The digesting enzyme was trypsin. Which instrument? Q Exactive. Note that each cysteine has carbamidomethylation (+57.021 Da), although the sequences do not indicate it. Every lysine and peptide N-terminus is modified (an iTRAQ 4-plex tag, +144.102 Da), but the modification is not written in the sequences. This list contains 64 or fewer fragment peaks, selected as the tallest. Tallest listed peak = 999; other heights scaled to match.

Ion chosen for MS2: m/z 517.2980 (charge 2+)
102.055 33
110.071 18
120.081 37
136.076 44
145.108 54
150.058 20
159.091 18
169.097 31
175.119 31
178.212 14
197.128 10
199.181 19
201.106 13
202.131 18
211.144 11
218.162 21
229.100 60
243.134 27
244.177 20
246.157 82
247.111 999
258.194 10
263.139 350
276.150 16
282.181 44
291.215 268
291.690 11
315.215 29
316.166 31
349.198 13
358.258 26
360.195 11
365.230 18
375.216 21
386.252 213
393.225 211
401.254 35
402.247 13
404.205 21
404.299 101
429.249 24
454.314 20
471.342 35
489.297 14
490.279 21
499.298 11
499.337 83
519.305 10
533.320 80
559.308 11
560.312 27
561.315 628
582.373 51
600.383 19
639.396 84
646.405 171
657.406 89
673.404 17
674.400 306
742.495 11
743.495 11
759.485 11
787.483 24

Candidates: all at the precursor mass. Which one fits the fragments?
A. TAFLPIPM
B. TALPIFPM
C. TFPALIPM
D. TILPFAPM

Final answer: C, TFPALIPM. Tally of matched b and y ions: 6 for A, 4 for B, 9 for C and 4 for D.

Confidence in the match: 99%
Peak annotations: Imm-F at 120.081, cleaved tag at 145.108, y1 at 150.058, internal-PA at 169.097, internal-IP at 211.144, a1 at 218.162, y2-H2O at 229.100, b1 at 246.157, y2 at 247.111, internal-PAL at 282.181, internal-FPA at 316.166, y3 at 360.195, a2 at 365.230, b2-H2O at 375.216, b2 at 393.225, internal-FPAL at 429.249, b3 at 490.279, a4 at 533.320, b4 at 561.315, a5 at 646.405, b5 at 674.400, a6 at 759.485, b6 at 787.483